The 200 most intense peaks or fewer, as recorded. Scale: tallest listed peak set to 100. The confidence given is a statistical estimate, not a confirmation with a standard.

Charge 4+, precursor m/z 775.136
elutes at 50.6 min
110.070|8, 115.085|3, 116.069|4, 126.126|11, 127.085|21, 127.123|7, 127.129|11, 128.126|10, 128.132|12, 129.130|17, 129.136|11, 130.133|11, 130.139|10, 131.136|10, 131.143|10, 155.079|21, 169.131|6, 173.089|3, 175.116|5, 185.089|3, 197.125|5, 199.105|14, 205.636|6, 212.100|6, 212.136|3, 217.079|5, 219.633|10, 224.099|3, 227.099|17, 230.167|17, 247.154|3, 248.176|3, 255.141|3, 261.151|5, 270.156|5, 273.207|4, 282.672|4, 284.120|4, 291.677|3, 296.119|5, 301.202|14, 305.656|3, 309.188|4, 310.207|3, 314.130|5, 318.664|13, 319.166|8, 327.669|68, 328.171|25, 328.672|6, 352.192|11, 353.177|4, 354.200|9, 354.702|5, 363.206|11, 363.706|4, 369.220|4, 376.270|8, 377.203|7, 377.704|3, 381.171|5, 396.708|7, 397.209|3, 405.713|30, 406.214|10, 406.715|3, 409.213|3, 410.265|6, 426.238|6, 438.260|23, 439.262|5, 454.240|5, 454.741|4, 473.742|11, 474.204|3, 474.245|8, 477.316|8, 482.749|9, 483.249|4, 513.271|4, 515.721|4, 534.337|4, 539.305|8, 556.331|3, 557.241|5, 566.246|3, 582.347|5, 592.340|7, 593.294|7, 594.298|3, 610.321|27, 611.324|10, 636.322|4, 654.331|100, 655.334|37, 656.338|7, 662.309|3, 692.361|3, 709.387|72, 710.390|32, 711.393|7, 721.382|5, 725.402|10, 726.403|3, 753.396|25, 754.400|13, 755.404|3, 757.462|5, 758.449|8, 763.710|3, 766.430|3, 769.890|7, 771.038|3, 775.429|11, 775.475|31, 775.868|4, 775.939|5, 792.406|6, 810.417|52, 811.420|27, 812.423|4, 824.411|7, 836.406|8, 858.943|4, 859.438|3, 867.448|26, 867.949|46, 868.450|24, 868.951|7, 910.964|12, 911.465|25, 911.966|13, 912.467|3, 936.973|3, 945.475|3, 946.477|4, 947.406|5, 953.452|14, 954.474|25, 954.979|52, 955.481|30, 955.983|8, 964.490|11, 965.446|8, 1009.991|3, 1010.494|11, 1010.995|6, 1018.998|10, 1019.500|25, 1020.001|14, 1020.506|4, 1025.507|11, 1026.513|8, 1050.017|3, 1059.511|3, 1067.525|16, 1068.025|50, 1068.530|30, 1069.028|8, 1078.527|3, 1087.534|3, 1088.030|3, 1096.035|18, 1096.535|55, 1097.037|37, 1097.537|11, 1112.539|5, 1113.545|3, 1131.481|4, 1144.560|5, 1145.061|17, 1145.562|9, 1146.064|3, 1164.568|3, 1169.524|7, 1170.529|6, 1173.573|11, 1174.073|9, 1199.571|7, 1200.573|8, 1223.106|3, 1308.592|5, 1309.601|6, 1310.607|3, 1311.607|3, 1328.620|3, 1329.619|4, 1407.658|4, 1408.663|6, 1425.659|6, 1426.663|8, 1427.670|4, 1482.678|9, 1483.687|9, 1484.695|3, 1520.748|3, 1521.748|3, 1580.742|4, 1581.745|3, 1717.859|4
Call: (tmt)-AHTDVGPGPESSPVLVRTDEDVPSGPPR
Confidence in the match: near certain, 99%
Monoisotopic mass: 3096.5679 Da
Bond coverage: 21 of 27
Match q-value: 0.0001
Measured neutral mass: 3096.515 Da
Residues whose order the peaks leave open: P13-R17, T18-D19
Interpreted peaks: 654.331 [b4], 709.387 [y7], 327.669 [b4++], 954.979 [y18++ iso1], 810.417 [b6], 867.949 [y16++ iso1], 655.334 [b4 iso1], 710.390 [y7 iso1], 955.481 [y18++ iso2], 405.713 [b6++], 811.420 [b6 iso1], 610.321 [y6], 867.448 [y16++], 328.171 [b4++ iso1], 753.396 [b5], 954.474 [y18++], 911.465 [y17++ iso1], 1019.500 [y19++ iso1], 868.450 [y16++ iso2], 438.260 [b2], 127.085 [int GP-CO], 155.079 [int GP], 1096.035 [y21++], 129.130 [reporter ion], 227.099 [int PE], 230.167 [tag ion], 1067.525 [y20++], 1020.001 [y19++ iso2], 301.202 [b1], 953.452 [y9], 199.105 [int PE-CO], 911.966 [y17++ iso2], 318.664 [b4-H2O++], 754.400 [b5 iso1], 128.132 [reporter ion], 910.964 [y17++], 352.192 [y3-NH3], 964.490 [b8], 129.136 [reporter ion], 127.129 [reporter ion], 1010.494 [y19-NH3++], 473.742 [b8-H2O++], 126.126 [reporter ion], 130.133 [reporter ion], 611.324 [y6 iso1], 1018.998 [y19++], 131.143 [reporter ion], 128.126 [reporter ion], 406.214 [b6++ iso1], 131.136 [reporter ion], 219.633 [b2++], 725.402 [a5], 130.139 [reporter ion], 482.749 [b8++], 955.983 [y18++ iso3], 474.245 [b8-H2O++ iso1], 319.166 [b4-H2O++ iso1], 110.070 [H immonium], 539.305 [b3], 593.294 [y6-NH3], 127.123 [reporter ion], 868.951 [y16++ iso3], 711.393 [y7 iso2], 396.708 [b6-H2O++], 1169.524 [y11], 377.203 [b5++], 656.338 [b4 iso2], 824.411 [y8], 426.238 [y4], 328.672 [b4++ iso2], 792.406 [b6-H2O], 1408.663 [y13-NH3 iso1], 1309.601 [y12-NH3 iso1], 212.100 [int GPG], 1170.529 [y11 iso1], 1010.995 [y19-NH3++ iso1], 169.131 [int PV-CO], 410.265 [a2], 314.130 [int PES], 270.156 [b3++], 217.079 [int TD], 296.119 [int PES-H2O], 454.240 [b7++], 439.262 [b2 iso1], 261.151 [b3-H2O++], 197.125 [int PV], 175.116 [y1], 1144.560 [y22++], 1308.592 [y12-NH3], 381.171 [int PGPE], 636.322 [b4-H2O], 284.120 [int GPE], 369.220 [y3], 812.423 [b6 iso2], 483.249 [b8++ iso1], 513.271 [y5], 946.477 [b8-H2O], 1407.658 [y13-NH3], 1020.506 [y19++ iso3], 858.943 [y16-NH3++], 454.741 [b7++ iso1], 273.207 [a1], 594.298 [y6-NH3 iso1], 726.403 [a5 iso1], 1009.991 [y19-H2O++], 310.207 [int PVL], 409.213 [y4-NH3], 1521.748 [y14-NH3 iso1], 255.141 [y2-NH3], 912.467 [y17++ iso3], 692.361 [y7-NH3], 406.715 [b6++ iso2], 859.438 [y16-NH3++ iso1], 377.704 [b5++ iso1], 185.089 [int SP], 1310.607 [y12-NH3 iso2], 1311.607 [y12-NH3 iso3], 1164.568 [y23-NH3++], 755.404 [b5 iso2], 945.475 [y18-H2O++], 397.209 [b6-H2O++ iso1], 1520.748 [y14-NH3]

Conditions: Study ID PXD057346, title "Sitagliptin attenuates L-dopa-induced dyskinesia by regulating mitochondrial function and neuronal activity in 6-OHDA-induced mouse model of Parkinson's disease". Origin (species): Mus musculus. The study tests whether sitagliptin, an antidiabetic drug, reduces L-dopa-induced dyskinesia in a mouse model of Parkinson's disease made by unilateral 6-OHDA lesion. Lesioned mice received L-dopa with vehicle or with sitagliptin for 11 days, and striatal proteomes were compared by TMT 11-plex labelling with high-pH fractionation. Striatal proteins digested on S-Trap with trypsin/LysC, TMT 11-plex labelled, pooled, high-pH reversed-phase fractionated into 24 fractions; nanoLC on C18 with Orbitrap Exploris 240 plus FAIMS Pro (CV -45/-60), HCD MS/MS. Sample details: run type: fraction series; material: striatum; mixed conditions: vehicle + L-dopa and sitagliptin + L-dopa; fraction: fraction 01. The protease used was trypsin. Which instrument and fragmentation? Orbitrap Exploris 240 and HCD.